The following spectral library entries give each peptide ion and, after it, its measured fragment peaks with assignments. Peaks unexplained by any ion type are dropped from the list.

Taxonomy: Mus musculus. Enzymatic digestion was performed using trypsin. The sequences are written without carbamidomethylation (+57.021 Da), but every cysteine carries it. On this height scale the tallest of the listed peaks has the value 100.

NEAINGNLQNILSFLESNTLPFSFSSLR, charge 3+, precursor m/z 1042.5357
120.081 21 imm. F
175.118 8 y1+
216.097 6 a2+
228.134 4 int IN
243.133 4 int LE
244.092 25 b2+
285.118 4 int SNT-H2O
303.129 4 int SNT
315.129 31 b3+
428.211 9 b4+
462.267 6 y4+
470.747 6 y8++
609.329 4 y5+
809.377 4 b8-NH3+
826.409 7 b8+
843.432 6 y7+
923.465 4 y8-NH3+
940.487 100 y8+
1053.573 22 y9+
1068.510 7 b10+
1154.616 13 y10+
1164.572 5 b11-NH3+
1181.587 6 b11+
1268.661 6 y11+
1294.676 4 b12+
1338.665 5 y12-NH3+
1355.687 14 y12+
1363.673 4 b13-H2O+
1466.723 4 y13-H2O+
1467.699 4 y13-NH3+
1484.742 9 y13+
Probability: 99%